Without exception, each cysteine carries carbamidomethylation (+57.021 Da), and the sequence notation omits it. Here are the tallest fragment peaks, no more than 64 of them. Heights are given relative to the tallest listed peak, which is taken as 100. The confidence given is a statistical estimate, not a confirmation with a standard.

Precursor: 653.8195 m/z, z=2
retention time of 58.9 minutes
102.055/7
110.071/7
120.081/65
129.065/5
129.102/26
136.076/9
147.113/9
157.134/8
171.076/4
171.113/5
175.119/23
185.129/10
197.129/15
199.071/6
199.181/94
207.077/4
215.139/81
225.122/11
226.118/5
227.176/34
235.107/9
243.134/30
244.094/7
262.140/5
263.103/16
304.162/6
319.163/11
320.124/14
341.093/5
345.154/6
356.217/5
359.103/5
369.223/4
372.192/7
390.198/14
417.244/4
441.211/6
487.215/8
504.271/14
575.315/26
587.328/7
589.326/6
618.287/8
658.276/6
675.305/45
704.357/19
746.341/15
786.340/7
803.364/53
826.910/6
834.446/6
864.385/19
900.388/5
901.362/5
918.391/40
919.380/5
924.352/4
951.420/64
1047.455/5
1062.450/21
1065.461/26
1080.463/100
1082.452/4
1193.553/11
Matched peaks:
- E immonium, 102.055
- y1, 175.119
- a2, 199.181
- internal IE-CO, 215.139
- internal IE-H2O, 225.122
- b2, 227.176
- internal IE, 243.134
- y2, 304.162
- b3, 356.217
- y3, 417.244
- y5, 575.315
- y6, 704.357
- b7, 803.364
- y7, 864.385
- y8, 951.420
- y9-H2O, 1062.450
- y9, 1080.463
- y10, 1193.553
Leading candidate: IIESCEASLER
Conf.: 0.99
Elemental formula: C53H91N15O21S; Calculated monoisotopic mass: 1305.6235 Da; Precursor mass error: +0.8 ppm; Explained intensity: 54%; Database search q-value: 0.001; Observed mass: 1305.624 Da; Order taken from the database: none

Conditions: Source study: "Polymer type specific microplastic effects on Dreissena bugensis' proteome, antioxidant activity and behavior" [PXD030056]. Sampled organism(s): Dreissena rostriformis bugensis. Sample conditions: material: digestive gland. The peptides result from digestion with trypsin. Analysis was carried out on Q Exactive HF-X.